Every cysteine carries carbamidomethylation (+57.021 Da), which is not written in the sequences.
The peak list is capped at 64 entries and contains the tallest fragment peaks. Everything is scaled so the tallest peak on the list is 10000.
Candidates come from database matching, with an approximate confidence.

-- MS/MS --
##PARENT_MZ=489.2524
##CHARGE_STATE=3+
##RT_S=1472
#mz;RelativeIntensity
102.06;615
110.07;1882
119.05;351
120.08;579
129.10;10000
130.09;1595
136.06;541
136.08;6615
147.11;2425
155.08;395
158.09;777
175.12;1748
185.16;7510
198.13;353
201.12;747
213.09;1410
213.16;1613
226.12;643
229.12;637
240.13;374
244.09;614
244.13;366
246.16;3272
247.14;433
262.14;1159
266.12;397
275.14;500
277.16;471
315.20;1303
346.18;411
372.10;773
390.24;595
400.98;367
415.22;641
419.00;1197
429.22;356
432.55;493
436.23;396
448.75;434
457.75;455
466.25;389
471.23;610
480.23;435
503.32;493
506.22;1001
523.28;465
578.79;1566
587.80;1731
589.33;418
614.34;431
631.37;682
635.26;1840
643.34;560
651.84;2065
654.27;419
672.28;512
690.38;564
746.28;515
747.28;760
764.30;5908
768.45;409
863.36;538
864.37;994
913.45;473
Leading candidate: YKENYHQIKDK
Match probability: 0.99
PTMs: none
Elemental formula: C66H100N18O20
Calculated mass: 1464.7361 Da
Error: -0.5 ppm
Matched intensity: 44%
Backbone bonds with an ion: 10 of 10
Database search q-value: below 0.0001
From protein: Nebulin (Neb, A0A571BF58)
Protein positions: 5393-5403
Organism: Mus musculus
Neutral mass: 1464.735 Da
Fragment matches: 147.11 [y1 +K]; 262.14 [y2 +D]; 390.24 [y3 +K]; 503.32 [y4 +I]; 631.37 [y5 +Q]; 768.45 [y6 +H]; 466.25 [y7++ +Y]; 523.28 [y8++ +N]; 587.80 [y9++ +E]; 651.84 [y10++ +K]; 129.10 [y1-H2O]; 130.09 [y1-NH3]; 244.13 [y2-H2O]; 614.34 [y5-NH3]; 457.75 [y7-NH3++]; 578.79 [y9-H2O++]; 643.34 [y10-NH3++]; 275.14 [b2-NH3]; 102.06 [immonium E]; 110.07 [immonium H]; 136.08 [immonium Y]
Looks chimeric with: LVEECNGR, 2+, precursor 488.73. Ions: 175.12 [y1]; 213.16 [b2]; 346.18 [y3]; 506.22 [y4]; 635.26 [y5]; 764.30 [y6]

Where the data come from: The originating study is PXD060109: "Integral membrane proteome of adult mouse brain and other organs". Source species: Mus musculus. Enzyme used for proteolysis: trypsin.